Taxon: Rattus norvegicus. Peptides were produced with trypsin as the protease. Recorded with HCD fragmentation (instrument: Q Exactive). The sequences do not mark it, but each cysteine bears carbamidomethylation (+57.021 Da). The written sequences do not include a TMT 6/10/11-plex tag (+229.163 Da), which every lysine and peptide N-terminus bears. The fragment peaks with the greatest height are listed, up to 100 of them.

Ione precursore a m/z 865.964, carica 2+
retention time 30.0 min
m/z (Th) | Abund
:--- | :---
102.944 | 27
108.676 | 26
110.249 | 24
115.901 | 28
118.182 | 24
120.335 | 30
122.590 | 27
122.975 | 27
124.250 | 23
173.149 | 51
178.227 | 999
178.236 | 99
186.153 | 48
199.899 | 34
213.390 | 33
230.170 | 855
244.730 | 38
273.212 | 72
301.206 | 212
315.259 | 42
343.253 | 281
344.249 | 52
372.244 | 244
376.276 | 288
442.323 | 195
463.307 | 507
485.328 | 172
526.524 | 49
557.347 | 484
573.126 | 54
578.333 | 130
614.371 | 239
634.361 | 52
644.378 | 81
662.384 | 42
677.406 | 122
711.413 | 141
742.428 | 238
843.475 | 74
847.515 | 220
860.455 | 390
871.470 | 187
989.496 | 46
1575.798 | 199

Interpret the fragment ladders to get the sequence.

Precursor m/z = 865.964, charge = 2+, neutral mass = 1729.913 Da.

y ladder, read from the C-terminal end, beginning with water plus a proton (19.018):
y1 376.276: +357.258 = K(+229.16)
y3 634.361: +258.085 = a mass that would fit E + E
y5 860.455: +226.094 = possibly E + P (order not shown)
y6 989.496: +129.041 = E
Step from the final y ion to the whole peptide (MH+): 741.42 = unidentified residues

With a proton (1.007) as the starting point, the b ladder from the N-terminus reads:
b1 301.206: +300.199 = A with the terminal +229.16
b2 372.244: +71.038 = A
b3 485.328: +113.084 = L/I
b4 614.371: +129.043 = E
b5 742.428: +128.057 = Q
b6 871.470: +129.042 = E

Reading, N- to C-terminus: AALEQE(226.094 Da)(258.085 Da)K (unresolved stretches are given as masses). L stands for leucine or isoleucine, which have the same mass.

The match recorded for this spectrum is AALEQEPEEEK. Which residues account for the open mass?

226.094: PE, 226.095 by calculation
258.085: EE, 258.085 by calculation
The peptide's calculated mass is 1729.914 Da.

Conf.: 99%
Assigned peaks: 230.170 cleaved tag, 273.212 a1+, 301.206 b1+, 344.249 a2+, 372.244 b2+, 376.276 y1+, 485.328 b3+, 614.371 b4+, 634.361 y3+, 742.428 b5+, 843.475 a6+, 860.455 y5+, 871.470 b6+, 989.496 y6+